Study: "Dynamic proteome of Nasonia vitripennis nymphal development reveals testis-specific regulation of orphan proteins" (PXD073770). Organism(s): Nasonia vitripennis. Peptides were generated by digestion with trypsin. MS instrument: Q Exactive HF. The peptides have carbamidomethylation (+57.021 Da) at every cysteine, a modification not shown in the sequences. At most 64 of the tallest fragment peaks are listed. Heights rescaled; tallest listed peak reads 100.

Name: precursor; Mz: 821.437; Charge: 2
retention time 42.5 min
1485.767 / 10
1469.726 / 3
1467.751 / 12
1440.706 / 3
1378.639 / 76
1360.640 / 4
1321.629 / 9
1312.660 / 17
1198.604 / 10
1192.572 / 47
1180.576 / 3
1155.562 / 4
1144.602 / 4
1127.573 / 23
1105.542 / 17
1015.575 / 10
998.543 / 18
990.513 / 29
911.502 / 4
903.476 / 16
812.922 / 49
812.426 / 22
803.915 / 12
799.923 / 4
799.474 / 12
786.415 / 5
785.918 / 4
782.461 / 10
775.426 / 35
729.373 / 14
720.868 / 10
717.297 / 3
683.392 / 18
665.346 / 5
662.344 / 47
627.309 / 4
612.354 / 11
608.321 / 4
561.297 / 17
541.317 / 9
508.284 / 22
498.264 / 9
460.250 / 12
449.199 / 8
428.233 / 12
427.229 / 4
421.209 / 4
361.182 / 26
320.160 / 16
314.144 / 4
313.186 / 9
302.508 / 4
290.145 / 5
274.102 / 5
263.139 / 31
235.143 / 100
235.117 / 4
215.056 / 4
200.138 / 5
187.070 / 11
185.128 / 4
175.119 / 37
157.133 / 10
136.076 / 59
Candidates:
#1 ALQNAESEVAALNRR [very strong, 99%]
Mods: none
Molecular formula: C67H116N24O24
Intensity explained: 36%
Cleavages seen: 7 of 14
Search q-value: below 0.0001
Precursor neutral mass: 1640.859 Da
Stretches of unproven order: S7-R14
What each peak is:
175.119  y1
508.284  y9(2+)
1144.602  y10
608.321  y11(2+)
665.346  y12(2+)
729.373  y13(2+)
785.918  y14(2+)
185.128  b2
313.186  b3
427.229  b4
498.264  b5
627.309  b6
1467.751  b14
428.233  y3-NH3
541.317  y4-NH3
612.354  y5-NH3
683.392  y6-NH3
782.461  y7-NH3
911.502  y8-NH3
998.543  y9-NH3
1127.573  y10-NH3
1198.604  y11-NH3
1312.660  y12-NH3
1440.706  y13-NH3
720.868  y13-NH3(2+)
1180.576  b12-NH3
157.133  a2
812.426  p-H2O(2+)
812.922  p-NH3(2+)
314.144  int QNA
786.415  y14(2+)+i
Probable second peptide in the scan: YVGESDSQITTVADR [z=2] - b2 263.139, y2 290.145, b3 320.160, y3 361.182, b4 449.199, y4 460.250, y5 561.297, y6 662.344, y7 775.426, y9 990.513, y10 1105.542, y11 1192.572, y13 1378.639